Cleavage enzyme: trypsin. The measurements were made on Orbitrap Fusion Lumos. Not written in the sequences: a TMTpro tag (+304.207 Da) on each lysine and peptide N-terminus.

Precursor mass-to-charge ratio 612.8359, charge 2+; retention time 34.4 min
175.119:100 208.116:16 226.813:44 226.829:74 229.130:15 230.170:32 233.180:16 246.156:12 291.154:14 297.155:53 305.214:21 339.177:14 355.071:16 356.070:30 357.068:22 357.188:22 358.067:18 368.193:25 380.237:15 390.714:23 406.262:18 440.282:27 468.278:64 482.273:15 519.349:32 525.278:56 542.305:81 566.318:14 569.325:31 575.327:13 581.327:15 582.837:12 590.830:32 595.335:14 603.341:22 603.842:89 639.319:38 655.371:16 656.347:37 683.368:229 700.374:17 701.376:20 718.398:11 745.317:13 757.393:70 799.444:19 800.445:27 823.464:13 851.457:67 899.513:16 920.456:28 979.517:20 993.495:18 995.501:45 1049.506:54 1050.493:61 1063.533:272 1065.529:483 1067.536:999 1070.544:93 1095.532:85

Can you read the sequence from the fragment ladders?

Converting the precursor at m/z 612.8359 (2+) to neutral mass gives 1223.657 Da.

y ions: C-terminus first, starting mass water plus a proton (19.018):
y1 175.119: +156.101 = R
y2 246.156: +71.037 = A
y ion 542.305: +296.149 = an unassigned stretch
y ion 656.347: +114.042 = N
y ion 757.393: +101.046 = T
Last y -> MH+ (whole peptide): 467.27 = Y with the terminal +304.21

b ladder, starting at 1.007 for a proton, read from the N-terminus:
b1 468.278: +467.271 = Y with the terminal +304.21
b2 569.325: +101.047 = T
b3 683.368: +114.043 = N
b5 851.457: +168.089 = a gap that could be A + P
b6 979.517: +128.060 = Q
(MH+ - H2O) less the final b ion: 227.14 = a gap that could be A + R, or L/I + N, or Q + V

From these steps alone: YTN[168.089 Da]QAR.

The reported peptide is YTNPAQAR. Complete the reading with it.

168.089: PA, 168.090 by calculation
The whole peptide comes to 1223.658 Da, against 1223.657 measured.

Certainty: 99%
Peak identities:
175.119,y1
229.130,y2-NH3
246.156,y2
297.155,int(PAQ)
305.214,tag ion
357.188,y3-NH3
368.193,int(PAQA)
440.282,a1
468.278,b1
525.278,y5-NH3
542.305,y5
569.325,b2
639.319,y6-NH3
655.371,a3
656.347,y6
683.368,b3
757.393,y7
823.464,a5
851.457,b5
979.517,b6